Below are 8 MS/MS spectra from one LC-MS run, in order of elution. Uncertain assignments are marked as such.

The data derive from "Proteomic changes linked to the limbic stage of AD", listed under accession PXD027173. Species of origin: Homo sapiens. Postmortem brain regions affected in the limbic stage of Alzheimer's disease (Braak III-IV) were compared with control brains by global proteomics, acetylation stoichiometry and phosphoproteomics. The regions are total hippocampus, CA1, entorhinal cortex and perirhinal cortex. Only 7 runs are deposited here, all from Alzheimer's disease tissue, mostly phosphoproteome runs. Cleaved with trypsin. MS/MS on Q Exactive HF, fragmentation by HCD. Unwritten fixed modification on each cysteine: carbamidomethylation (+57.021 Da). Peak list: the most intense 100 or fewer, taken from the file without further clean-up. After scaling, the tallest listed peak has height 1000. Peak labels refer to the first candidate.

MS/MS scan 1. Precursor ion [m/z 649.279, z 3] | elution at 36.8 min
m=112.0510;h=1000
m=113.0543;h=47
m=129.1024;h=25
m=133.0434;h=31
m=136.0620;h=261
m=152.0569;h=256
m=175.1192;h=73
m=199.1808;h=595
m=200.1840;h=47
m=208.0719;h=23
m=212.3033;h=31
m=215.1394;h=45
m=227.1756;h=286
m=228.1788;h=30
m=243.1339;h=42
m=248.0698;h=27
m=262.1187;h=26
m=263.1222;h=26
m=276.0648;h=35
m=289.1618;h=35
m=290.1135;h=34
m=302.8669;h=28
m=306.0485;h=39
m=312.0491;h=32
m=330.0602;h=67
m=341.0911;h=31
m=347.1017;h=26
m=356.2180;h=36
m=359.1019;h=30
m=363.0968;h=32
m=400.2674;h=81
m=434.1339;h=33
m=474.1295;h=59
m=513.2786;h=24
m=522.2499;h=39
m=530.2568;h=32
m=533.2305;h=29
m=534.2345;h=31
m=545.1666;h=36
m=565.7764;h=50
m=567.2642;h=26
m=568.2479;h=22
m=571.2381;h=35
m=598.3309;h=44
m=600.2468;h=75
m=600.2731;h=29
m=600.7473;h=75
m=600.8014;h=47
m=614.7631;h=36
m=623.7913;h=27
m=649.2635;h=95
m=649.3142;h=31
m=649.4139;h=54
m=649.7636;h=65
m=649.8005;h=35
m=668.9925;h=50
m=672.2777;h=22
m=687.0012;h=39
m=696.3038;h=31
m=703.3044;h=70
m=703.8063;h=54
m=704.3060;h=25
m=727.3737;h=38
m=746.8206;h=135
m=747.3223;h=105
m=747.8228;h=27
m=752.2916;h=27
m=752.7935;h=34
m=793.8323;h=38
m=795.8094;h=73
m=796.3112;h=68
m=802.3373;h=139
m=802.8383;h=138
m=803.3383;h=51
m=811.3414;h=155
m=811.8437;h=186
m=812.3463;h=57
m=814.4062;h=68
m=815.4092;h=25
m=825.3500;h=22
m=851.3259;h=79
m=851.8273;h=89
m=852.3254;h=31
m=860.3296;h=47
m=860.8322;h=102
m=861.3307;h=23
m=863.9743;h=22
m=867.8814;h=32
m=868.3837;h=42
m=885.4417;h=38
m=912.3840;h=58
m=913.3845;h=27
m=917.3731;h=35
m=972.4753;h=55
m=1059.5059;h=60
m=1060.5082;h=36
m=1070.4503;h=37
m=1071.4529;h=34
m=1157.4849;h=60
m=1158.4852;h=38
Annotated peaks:
- a2, 199.1808
- b2, 227.1756
- y15-H3PO4 2+ isotope, 811.8437
- y15-H3PO4 2+, 811.3414
- y14-H3PO4 2+, 746.8206
- y14-H3PO4 2+ isotope, 747.3223
- y15-H2O 2+ isotope, 851.8273
- y3, 400.2674
- y15-H2O 2+, 851.3259
- y14 2+, 795.8094
- y1, 175.1192
- y13-H3PO4 2+, 703.3044
- y14 2+ isotope, 796.3112
- y7-H3PO4, 814.4062
- y10, 1157.4849
- y10-H3PO4, 1059.5059
- y7, 912.3840
- y15-H3PO4 2+ 2nd isotope, 812.3463
- y9-H3PO4, 972.4753
- y13-H3PO4 2+ isotope, 703.8063
- y11-H3PO4 2+, 565.7764
- a2 isotope, 200.1840
- y15 2+, 860.3296
- y5-H3PO4, 598.3309
- y16-H3PO4 2+ isotope, 868.3837
- y6-H3PO4, 727.3737
- y8-H3PO4, 885.4417
- y10 isotope, 1158.4852
- y9, 1070.4503
- y10-H3PO4 isotope, 1060.5082
- y11 2+, 614.7631
- b3, 356.2180
- y9 isotope, 1071.4529
- y13 2+ isotope, 752.7935
- int(SCDA), 434.1339
- y10-H3PO4 2+, 530.2568
- int(SCD), 363.0968
- y16-H3PO4 2+, 867.8814
- y15-H2O 2+ 2nd isotope, 852.3254
- imm(C(cam)), 133.0434
- y5, 696.3038
- b2 isotope, 228.1788
- y7 isotope, 913.3845
- y13 2+, 752.2916
- y14-H3PO4 2+ 2nd isotope, 747.8228
- int(CDA), 347.1017
- y4, 567.2642
- y7-H3PO4 isotope, 815.4092
- y13-H3PO4 2+ 2nd isotope, 704.3060
- y6, 825.3500
- y12 2+, 672.2777
Proposed sequence: IIESCDASSASEES(ph)PKR (confident, 99%)
Share of listed intensity explained: 49%; Cleavages seen: 13 of 16; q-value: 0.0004

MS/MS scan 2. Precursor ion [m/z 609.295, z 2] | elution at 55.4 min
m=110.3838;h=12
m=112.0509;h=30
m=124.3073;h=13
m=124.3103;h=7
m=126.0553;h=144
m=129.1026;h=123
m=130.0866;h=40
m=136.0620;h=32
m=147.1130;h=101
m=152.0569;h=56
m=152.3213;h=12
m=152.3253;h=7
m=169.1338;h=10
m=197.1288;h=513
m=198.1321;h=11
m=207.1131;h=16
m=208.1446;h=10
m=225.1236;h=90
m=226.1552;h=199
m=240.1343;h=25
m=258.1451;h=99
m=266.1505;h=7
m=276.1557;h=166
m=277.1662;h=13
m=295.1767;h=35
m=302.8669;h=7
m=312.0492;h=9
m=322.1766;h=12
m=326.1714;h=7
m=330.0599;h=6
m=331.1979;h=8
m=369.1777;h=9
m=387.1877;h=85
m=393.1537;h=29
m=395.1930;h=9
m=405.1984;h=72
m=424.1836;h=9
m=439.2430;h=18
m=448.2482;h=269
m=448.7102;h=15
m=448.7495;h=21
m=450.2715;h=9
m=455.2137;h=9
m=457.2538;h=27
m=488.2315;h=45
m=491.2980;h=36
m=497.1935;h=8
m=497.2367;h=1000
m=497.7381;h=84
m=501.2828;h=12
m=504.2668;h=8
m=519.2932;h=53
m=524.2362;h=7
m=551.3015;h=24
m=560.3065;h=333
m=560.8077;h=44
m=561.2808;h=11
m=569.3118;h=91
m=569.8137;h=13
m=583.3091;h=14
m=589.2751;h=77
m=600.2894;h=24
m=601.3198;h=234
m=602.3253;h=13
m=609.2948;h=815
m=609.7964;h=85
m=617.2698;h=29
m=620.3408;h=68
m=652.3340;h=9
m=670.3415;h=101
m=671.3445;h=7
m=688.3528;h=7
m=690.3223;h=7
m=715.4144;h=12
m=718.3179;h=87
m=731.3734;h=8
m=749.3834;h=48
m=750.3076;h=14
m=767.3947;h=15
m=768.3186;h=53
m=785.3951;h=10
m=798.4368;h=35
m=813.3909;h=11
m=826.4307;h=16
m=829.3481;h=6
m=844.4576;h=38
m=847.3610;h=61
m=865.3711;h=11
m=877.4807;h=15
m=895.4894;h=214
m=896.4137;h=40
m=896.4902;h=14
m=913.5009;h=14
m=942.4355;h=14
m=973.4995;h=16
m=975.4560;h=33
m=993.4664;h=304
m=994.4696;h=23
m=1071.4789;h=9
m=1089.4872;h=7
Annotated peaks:
- parent 2+, 609.2948
- parent-H3PO4 2+, 560.3065
- y5, 601.3198
- y2, 276.1557
- y1-H2O, 129.1026
- y1, 147.1130
- y2-H2O, 258.1451
- parent 2+ isotope, 609.7964
- y3-H2O, 387.1877
- a5, 589.2751
- y3, 405.1984
- b5-H3PO4, 519.2932
- parent-H3PO4 2+ isotope, 560.8077
- y1-NH3, 130.0866
- b8-H3PO4, 844.4576
- a3, 295.1767
- b5, 617.2698
- parent-H2O 2+, 600.2894
- b9-H3PO4, 973.4995
- b8, 942.4355
- y5-H2O, 583.3091
- y5 isotope, 602.3253
- b7-H3PO4, 715.4144
- b7, 813.3909
- a7, 785.3951
- b9, 1071.4789
- int(PVEE), 455.2137
- y4, 504.2668
- int(PVE), 326.1714
Proposed sequence: QPPT(ph)LPVEEK (likely, 75%)

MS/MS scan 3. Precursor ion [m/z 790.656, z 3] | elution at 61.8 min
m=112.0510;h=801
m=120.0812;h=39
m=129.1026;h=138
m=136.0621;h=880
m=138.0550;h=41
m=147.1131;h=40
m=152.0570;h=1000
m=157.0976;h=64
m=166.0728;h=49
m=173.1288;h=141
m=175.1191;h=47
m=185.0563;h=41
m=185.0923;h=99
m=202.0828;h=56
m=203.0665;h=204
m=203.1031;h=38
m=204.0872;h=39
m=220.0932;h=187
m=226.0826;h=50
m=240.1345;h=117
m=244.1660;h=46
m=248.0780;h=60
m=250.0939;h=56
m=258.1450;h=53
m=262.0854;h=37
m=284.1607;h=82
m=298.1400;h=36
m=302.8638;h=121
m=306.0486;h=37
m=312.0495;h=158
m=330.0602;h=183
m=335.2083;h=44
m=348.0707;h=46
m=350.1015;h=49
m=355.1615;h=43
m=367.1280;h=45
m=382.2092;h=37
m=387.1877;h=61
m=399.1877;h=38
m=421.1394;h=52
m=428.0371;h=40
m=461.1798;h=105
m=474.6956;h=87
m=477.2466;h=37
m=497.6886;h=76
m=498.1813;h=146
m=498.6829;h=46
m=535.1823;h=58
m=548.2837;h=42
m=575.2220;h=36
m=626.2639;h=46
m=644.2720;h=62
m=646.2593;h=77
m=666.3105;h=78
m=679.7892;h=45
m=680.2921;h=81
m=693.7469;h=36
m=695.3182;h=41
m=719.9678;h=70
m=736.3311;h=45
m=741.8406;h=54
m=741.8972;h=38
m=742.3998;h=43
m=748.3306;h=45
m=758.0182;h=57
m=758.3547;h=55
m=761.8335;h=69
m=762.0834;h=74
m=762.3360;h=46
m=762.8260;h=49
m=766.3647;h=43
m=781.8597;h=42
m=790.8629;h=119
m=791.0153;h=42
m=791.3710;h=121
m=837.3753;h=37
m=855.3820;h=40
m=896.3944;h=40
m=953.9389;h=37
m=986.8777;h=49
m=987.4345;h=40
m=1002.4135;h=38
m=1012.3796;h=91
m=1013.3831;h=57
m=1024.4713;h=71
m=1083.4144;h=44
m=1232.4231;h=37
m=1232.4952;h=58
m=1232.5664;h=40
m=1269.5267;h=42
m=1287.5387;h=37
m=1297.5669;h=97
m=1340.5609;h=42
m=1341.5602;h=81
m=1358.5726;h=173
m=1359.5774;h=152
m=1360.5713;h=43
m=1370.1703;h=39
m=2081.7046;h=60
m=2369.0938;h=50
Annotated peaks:
- y2-NH3, 203.0665
- y2, 220.0932
- b13, 1358.5726
- b13 isotope, 1359.5774
- b2-H2O, 240.1345
- int(PS(ph)PV), 461.1798
- b3-H2O 2+, 185.0923
- y9, 1012.3796
- b6-H2O, 666.3105
- int(PS(ph)PVNA), 646.2593
- b12 2+, 644.2720
- b3, 387.1877
- y5-NH3, 535.1823
- y9 isotope, 1013.3831
- y2-H2O, 202.0828
- b2, 258.1450
- y4-NH3, 421.1394
- b15-H3PO4 2+, 762.8260
- y3-NH3, 350.1015
- b13 2+, 679.7892
- y3, 367.1280
- y7, 748.3306
- y10, 1083.4144
- b13 2nd isotope, 1360.5713
- int(PAEG), 355.1615
- b13-H2O, 1340.5609
- b12-H2O, 1269.5267
- b8, 855.3820
- b19 2+, 1002.4135
- int(PVNA), 382.2092
- b8-H2O, 837.3753
- b12, 1287.5387
- int(EPA), 298.1400
- int(PS(ph)PVN), 575.2220
Proposed sequence: EKEPAEGNESSEAPS(ph)PVNAM(ox)NS (probable, 90%)
Share of listed intensity explained: 27%; Cleavages seen: 8 of 21; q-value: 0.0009

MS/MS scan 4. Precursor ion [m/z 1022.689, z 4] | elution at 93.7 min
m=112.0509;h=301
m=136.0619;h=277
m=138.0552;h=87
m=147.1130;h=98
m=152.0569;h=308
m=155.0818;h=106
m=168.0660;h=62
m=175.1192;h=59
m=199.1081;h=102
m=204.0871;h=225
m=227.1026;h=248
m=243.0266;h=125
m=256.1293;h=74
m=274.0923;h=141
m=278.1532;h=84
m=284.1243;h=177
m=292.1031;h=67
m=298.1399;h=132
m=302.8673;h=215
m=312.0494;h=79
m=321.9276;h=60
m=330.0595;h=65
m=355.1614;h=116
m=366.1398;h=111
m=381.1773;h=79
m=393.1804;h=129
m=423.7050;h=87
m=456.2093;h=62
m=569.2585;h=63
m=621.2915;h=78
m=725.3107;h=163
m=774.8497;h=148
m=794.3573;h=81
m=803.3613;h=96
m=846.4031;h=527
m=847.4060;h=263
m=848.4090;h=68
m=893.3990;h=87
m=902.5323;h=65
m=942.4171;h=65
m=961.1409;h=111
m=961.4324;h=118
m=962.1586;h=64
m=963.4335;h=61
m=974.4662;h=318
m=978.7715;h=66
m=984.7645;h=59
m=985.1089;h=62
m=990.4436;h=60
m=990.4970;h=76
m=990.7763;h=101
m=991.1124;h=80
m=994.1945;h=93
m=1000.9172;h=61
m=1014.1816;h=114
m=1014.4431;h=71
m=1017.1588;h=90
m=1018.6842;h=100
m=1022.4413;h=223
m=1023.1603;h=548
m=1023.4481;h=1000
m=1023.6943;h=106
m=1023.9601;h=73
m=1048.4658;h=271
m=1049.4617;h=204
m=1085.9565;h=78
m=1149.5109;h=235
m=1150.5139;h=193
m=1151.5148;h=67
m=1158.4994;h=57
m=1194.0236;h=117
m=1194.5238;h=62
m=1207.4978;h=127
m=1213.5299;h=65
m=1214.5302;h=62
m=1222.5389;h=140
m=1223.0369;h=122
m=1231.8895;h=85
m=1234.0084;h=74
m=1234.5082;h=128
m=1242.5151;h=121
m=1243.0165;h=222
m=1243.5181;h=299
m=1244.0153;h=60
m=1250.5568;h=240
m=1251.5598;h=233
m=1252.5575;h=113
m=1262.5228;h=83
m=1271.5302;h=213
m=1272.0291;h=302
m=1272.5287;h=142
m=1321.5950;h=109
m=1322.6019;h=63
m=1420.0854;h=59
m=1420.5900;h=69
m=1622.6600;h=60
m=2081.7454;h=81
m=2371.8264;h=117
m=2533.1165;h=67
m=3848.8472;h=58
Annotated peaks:
- y7, 846.4031
- y9, 1048.4658
- y7 isotope, 847.4060
- b2, 227.1026
- y11, 1250.5568
- y10, 1149.5109
- y11 isotope, 1251.5598
- parent 4+, 1022.4413
- y9 isotope, 1049.4617
- y10 isotope, 1150.5139
- int(GPE), 284.1243
- b3, 298.1399
- y3, 393.1804
- y8, 961.4324
- int(AGPE), 355.1614
- y11 2nd isotope, 1252.5575
- y12, 1321.5950
- a2, 199.1081
- y1, 147.1130
- b10, 893.3990
- y7 2+, 423.7050
- y2, 278.1532
- int(APPN(deam)), 381.1773
- y5, 621.2915
- y7 2nd isotope, 848.4090
- y10 2nd isotope, 1151.5148
- y12 isotope, 1322.6019
- int(PQDLD), 569.2585
Proposed sequence: EPAPPN(deam)GSAAEPPTEAAS(ph)REENQAGPEATTSDPQDLDMK picked at isotope +1 (likely, 80%)

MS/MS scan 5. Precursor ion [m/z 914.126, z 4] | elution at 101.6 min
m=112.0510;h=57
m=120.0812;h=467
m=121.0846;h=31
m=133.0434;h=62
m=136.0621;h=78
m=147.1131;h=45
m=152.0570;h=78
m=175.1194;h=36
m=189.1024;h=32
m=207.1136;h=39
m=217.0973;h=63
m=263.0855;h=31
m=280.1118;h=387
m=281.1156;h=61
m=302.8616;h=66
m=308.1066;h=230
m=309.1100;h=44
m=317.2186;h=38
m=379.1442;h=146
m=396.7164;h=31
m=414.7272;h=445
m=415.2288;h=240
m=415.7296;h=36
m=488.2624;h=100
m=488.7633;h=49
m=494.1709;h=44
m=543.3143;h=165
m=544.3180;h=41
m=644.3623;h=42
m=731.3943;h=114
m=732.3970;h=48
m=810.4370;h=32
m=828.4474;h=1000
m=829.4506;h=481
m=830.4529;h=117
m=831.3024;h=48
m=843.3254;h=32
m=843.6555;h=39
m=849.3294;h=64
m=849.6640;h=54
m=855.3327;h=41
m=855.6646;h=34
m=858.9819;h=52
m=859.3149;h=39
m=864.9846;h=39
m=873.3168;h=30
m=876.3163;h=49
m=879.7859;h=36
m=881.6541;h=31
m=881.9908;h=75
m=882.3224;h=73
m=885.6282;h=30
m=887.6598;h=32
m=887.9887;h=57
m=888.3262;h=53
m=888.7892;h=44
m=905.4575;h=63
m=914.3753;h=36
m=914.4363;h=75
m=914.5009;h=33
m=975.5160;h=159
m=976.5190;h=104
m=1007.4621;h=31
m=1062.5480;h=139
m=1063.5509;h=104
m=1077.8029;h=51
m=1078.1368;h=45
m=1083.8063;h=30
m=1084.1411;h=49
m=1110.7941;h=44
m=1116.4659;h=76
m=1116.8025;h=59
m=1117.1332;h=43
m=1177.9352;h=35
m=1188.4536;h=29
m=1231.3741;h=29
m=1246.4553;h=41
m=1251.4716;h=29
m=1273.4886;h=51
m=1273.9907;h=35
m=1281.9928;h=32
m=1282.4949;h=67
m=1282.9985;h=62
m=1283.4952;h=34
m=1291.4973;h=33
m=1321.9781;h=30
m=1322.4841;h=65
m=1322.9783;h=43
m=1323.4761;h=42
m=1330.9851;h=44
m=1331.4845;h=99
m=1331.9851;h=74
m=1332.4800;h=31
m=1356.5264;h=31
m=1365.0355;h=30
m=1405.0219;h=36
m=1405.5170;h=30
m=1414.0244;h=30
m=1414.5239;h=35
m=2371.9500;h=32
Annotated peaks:
- y8, 828.4474
- y8 isotope, 829.4506
- imm(F), 120.0812
- y8 2+, 414.7272
- a2, 280.1118
- y8 2+ isotope, 415.2288
- b2, 308.1066
- y5, 543.3143
- y9, 975.5160
- b3, 379.1442
- y10, 1062.5480
- y8 2nd isotope, 830.4529
- y7, 731.3943
- y10 isotope, 1063.5509
- y9 isotope, 976.5190
- y9 2+, 488.2624
- b23-NH3 2+, 1331.4845
- b23-NH3 2+ isotope, 1331.9851
- a1, 133.0434
- a2 isotope, 281.1156
- y9 2+ isotope, 488.7633
- y7 isotope, 732.3970
- y1, 147.1131
- b2 isotope, 309.1100
- b4, 494.1709
- b23-H2O 2+, 1330.9851
- y6, 644.3623
- y5 isotope, 544.3180
- b10, 1246.4553
- y3, 317.2186
- y8 2+ 2nd isotope, 415.7296
- b24-NH3 2+, 1405.0219
- y8-H2O, 810.4370
- imm(F) isotope, 121.0846
- b23-NH3 2+ 2nd isotope, 1332.4800
- b24-NH3 2+ isotope, 1405.5170
Proposed sequence: CFADSLEQT(ph)NHEKDSESSN(deam)DDTSFPSTPEGIK (unlikely, 15%); CFADSLEQTNHEKDSES(ph)SNDDTSFPSTPEGIK picked at isotope +1 (unlikely, 15%); CFADSLEQTNHEKDSESS(ph)NDDTSFPSTPEGIK picked at isotope +1 (unlikely, 15%); CFADSLEQTNHEKDS(ph)ESSNDDTSFPSTPEGIK picked at isotope +1 (unlikely, 15%)

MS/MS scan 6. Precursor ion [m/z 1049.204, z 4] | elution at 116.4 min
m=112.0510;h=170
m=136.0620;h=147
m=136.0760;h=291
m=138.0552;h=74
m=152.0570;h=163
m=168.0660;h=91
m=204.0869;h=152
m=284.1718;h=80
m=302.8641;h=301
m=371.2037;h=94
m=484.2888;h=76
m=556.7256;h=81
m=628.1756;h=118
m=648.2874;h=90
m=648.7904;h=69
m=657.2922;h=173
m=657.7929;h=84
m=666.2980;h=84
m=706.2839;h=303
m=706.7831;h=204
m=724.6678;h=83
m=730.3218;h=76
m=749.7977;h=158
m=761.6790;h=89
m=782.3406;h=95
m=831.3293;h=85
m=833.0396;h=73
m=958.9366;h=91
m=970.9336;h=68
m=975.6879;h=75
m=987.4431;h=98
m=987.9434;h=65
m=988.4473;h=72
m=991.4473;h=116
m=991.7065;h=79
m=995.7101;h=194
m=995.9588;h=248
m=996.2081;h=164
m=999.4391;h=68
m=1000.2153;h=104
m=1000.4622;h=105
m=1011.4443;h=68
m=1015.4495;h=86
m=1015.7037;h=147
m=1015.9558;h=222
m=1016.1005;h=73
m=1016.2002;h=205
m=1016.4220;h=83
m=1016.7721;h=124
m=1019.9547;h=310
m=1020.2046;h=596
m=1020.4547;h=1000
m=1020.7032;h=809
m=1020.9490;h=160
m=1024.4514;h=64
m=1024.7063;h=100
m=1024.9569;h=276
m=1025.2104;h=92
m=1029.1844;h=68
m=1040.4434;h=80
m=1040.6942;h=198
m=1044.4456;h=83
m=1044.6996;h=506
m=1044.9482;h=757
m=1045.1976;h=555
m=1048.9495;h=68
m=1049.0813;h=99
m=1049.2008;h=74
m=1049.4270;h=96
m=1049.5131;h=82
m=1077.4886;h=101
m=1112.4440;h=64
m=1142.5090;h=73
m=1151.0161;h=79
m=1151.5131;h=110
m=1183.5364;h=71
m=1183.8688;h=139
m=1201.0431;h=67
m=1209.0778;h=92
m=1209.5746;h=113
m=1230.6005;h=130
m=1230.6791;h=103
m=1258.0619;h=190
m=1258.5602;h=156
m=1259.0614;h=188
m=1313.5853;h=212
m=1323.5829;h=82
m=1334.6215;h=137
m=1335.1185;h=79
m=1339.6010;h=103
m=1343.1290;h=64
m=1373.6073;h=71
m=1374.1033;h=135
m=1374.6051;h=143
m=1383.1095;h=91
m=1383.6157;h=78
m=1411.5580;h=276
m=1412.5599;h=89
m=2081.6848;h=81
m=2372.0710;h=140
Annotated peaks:
- parent-NH3 4+ isotope, 1044.9482
- parent-NH3 4+ 2nd isotope, 1045.1976
- parent-NH3 4+, 1044.6996
- y12 2+, 706.2839
- imm(Y), 136.0760
- y12, 1411.5580
- parent-H3PO4 4+ 2nd isotope, 1024.9569
- b19 2+, 995.9588
- y12-H3PO4, 1313.5853
- y12 2+ isotope, 706.7831
- b24-NH3 2+, 1258.0619
- b24-NH3 2+ 2nd isotope, 1259.0614
- y12-H3PO4 2+, 657.2922
- y13 2+, 749.7977
- b24-NH3 2+ isotope, 1258.5602
- y33 3+ isotope, 1183.8688
- b5-NH3, 628.1756
- b22-NH3 2+ isotope, 1151.5131
- b13, 1339.6010
- parent-H3PO4 4+ isotope, 1024.7063
- b19-NH3 2+, 987.4431
- y14-H3PO4 2+, 782.3406
- y3, 371.2037
- parent-H3PO4 4+ 3rd isotope, 1025.2104
- b18-NH3 2+, 958.9366
- b26-NH3 2+, 1383.1095
- y12 isotope, 1412.5599
- y14 2+, 831.3293
- y12-H3PO4 2+ isotope, 657.7929
- parent-H2O 4+, 1044.4456
- y9 2+, 556.7256
- y2, 284.1718
- b22-NH3 2+, 1151.0161
- b26-NH3 2+ isotope, 1383.6157
- y4, 484.2888
- b14-NH3 2+, 730.3218
- parent 4+ isotope, 1049.2008
- b19-NH3 2+ 2nd isotope, 988.4473
- y33 3+, 1183.5364
- parent 4+, 1048.9495
- b19-NH3 2+ isotope, 987.9434
- parent-H3PO4 4+, 1024.4514
- y9, 1112.4440
Proposed sequence: QS(ph)PDHPTVGAGVLHITENGPTEVDYSPSDMQDS(ph)SLSHK picked at isotope +1 (possible, 40%); QS(ph)PDHPTVGAGVLHITENGPTEVDYSPSDMQDSS(ph)LSHK picked at isotope +1 (possible, 40%)

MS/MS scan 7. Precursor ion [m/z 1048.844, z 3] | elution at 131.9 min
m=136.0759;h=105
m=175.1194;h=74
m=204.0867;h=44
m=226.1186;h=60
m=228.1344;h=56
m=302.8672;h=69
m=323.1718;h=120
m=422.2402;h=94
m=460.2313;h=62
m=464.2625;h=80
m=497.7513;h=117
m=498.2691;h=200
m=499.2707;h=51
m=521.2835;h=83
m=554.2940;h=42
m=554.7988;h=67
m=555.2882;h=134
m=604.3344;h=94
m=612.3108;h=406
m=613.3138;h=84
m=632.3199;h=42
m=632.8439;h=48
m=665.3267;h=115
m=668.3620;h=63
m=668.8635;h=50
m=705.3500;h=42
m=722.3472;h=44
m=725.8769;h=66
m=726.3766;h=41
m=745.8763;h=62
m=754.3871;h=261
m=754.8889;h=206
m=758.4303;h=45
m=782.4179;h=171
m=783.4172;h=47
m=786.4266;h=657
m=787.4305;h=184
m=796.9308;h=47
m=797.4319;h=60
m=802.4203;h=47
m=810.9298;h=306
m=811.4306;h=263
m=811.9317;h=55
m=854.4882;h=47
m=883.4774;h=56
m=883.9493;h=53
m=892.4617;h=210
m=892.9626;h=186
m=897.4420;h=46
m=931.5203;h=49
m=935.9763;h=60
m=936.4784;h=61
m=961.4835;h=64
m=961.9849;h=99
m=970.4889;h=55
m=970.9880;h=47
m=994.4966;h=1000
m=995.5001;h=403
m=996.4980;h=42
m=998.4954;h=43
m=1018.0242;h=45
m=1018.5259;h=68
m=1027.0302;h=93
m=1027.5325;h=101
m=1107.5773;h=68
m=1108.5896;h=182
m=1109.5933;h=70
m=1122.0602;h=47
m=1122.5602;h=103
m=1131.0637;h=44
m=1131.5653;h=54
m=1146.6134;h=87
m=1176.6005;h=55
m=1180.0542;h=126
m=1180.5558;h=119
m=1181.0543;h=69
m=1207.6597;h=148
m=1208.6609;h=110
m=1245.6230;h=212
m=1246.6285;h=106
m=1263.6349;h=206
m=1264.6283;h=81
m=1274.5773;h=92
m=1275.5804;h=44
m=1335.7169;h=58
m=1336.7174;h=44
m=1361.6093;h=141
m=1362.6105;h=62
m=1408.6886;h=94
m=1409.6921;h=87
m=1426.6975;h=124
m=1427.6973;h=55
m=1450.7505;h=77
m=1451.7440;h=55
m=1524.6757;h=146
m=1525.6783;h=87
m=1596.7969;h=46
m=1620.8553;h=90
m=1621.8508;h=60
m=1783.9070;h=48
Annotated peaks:
- y10, 994.4966
- b8, 786.4266
- y6, 612.3108
- y10 isotope, 995.5001
- b17 2+, 810.9298
- b17 2+ isotope, 811.4306
- b16 2+, 754.3871
- b18 2+, 892.4617
- y13-H3PO4, 1263.6349
- b16 2+ isotope, 754.8889
- y4, 498.2691
- b18 2+ isotope, 892.9626
- b8 isotope, 787.4305
- b11, 1108.5896
- y8, 782.4179
- b12, 1207.6597
- y14, 1524.6757
- y13, 1361.6093
- y5, 555.2882
- y23 2+, 1180.0542
- y14-H3PO4, 1426.6975
- int(PPQ), 323.1718
- y23 2+ isotope, 1180.5558
- y10 2+, 497.7513
- b12 isotope, 1208.6609
- imm(Y), 136.0759
- b21-H3PO4 2+ isotope, 1027.5325
- int(PPQV), 422.2402
- b12 2+, 604.3344
- b21-H3PO4 2+, 1027.0302
- y12, 1274.5773
- b17, 1620.8553
- y14 isotope, 1525.6783
- y6 isotope, 613.3138
- b5, 521.2835
- y13-H3PO4 isotope, 1264.6283
- b4, 464.2625
- b15, 1450.7505
- y1, 175.1194
- b11 isotope, 1109.5933
- y23 2+ 2nd isotope, 1181.0543
- y11, 1107.5773
- b11 2+, 554.7988
- b15 2+, 725.8769
- b14 2+, 668.3620
- b16-NH3 2+, 745.8763
- y13 isotope, 1362.6105
- b19 2+ isotope, 936.4784
- int(PQ), 226.1186
- b17 isotope, 1621.8508
- b19 2+, 935.9763
- b14, 1335.7169
- b9, 883.4774
- b2, 228.1344
- y14-H3PO4 isotope, 1427.6973
- b20-H3PO4 2+, 970.4889
- y12-H3PO4, 1176.6005
- b15 isotope, 1451.7440
- b17 2+ 2nd isotope, 811.9317
- y23-H3PO4 2+ isotope, 1131.5653
- b18-NH3 2+, 883.9493
- y4 isotope, 499.2707
- b14 2+ isotope, 668.8635
- b18, 1783.9070
- b13 2+, 632.8439
- b17-NH3 2+, 802.4203
- b20-H3PO4 2+ isotope, 970.9880
- y8 isotope, 783.4172
- y16-H3PO4, 1596.7969
- y9, 897.4420
- a8, 758.4303
- y12 isotope, 1275.5804
- y23-H3PO4 2+, 1131.0637
- b14 isotope, 1336.7174
- y10 2nd isotope, 996.4980
- y11 2+, 554.2940
- y13-H3PO4 2+, 632.3199
- b15 2+ isotope, 726.3766
Proposed sequence: NLVHGPPAPPQVGADGLYSS(ph)LPN(deam)GLGGPPER (probable, 90%)
Share of listed intensity explained: 85%; Cleavages seen: 22 of 30

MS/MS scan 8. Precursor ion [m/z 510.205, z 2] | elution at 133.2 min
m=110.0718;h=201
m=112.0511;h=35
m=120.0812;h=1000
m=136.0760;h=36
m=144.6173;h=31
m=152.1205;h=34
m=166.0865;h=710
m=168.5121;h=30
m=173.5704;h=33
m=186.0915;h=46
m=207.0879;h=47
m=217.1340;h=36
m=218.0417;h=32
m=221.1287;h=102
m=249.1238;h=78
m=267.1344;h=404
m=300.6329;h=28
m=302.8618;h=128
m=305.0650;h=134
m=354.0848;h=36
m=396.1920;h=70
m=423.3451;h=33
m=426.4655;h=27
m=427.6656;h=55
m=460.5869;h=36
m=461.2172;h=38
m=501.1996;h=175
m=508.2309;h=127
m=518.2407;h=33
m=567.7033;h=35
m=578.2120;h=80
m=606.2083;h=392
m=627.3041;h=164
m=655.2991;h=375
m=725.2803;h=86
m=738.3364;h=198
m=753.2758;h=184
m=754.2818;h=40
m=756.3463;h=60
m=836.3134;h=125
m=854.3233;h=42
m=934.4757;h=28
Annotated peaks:
- imm(F), 120.0812
- y1, 166.0865
- y2, 267.1344
- b5, 606.2083
- b6-H3PO4, 655.2991
- imm(H), 110.0718
- b6, 753.2758
- parent-H2O 2+, 501.1996
- b2, 305.0650
- b5-H3PO4, 508.2309
- b7-H2O, 836.3134
- a6, 725.2803
- a5, 578.2120
- y2-H2O, 249.1238
- y3-H2O, 396.1920
- b7-H3PO4, 756.3463
- b7 2+, 427.6656
- b2-H3PO4, 207.0879
- b7, 854.3233
- b6 isotope, 754.2818
- parent-H3PO4 2+, 461.2172
Proposed sequence: HS(ph)GPFFTF (confident, 98%)
Share of listed intensity explained: 79%; Cleavages seen: 4 of 7; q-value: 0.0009